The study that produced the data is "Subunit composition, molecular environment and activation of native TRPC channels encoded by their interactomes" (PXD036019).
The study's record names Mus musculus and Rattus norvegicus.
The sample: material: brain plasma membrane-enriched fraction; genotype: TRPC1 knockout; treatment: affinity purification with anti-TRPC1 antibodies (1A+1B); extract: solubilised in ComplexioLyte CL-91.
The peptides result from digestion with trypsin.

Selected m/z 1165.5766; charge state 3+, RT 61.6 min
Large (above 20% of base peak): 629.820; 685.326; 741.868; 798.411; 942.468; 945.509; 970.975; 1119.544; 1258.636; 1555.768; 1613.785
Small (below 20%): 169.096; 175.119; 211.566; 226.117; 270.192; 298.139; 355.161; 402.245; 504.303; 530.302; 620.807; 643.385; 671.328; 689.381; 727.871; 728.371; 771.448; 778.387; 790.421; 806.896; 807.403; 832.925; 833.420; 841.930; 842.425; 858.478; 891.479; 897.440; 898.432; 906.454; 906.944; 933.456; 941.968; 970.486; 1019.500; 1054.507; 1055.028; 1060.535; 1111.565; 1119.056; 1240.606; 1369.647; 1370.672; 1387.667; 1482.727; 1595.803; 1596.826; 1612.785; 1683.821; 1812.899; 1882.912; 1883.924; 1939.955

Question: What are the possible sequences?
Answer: RLPHNATTGYEELLSEAGPAEPTDSSGALQGGLR (high, 99%)

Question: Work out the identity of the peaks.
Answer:
169.096 → int(PA)
175.119 → y1
226.117 → int(AGP)
270.192 → b2
298.139 → int(PAE)
355.161 → int(EAGP)
402.245 → y4
504.303 → b4
530.302 → y5
620.807 → b11++
629.820 → y13++
643.385 → y6
685.326 → b12++
689.381 → b6
741.868 → b13++
771.448 → y8
778.387 → y16++
790.421 → b7
798.411 → b14++
806.896 → y17++
807.403 → y17++ 13C
832.925 → b15-H2O++
833.420 → b15-NH3++
841.930 → b15++
842.425 → y18++
858.478 → y9
891.479 → b8
897.440 → b16-H2O++
898.432 → y19-NH3++
906.454 → b16++
906.944 → y19++
933.456 → b17-NH3++
941.968 → b17++
942.468 → b17++ 13C
945.509 → y10
970.486 → b18++
970.975 → b18++ 13C
1054.507 → b20++
1055.028 → y22-NH3++
1060.535 → y11
1111.565 → b10
1119.056 → b21++
1119.544 → y23-NH3++
1240.606 → b11
1258.636 → y13
1369.647 → b12
1370.672 → y14-NH3
1387.667 → y14
1482.727 → b13
1555.768 → y16
1595.803 → b14
1596.826 → b14 13C
1612.785 → y17
1613.785 → y17 13C
1683.821 → y18
1882.912 → b17
1883.924 → b17 13C
1939.955 → b18

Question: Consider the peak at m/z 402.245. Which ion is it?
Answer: The identity of the m/z 402.245 peak is y4: the last 4 residues (GGLR), charge 1+.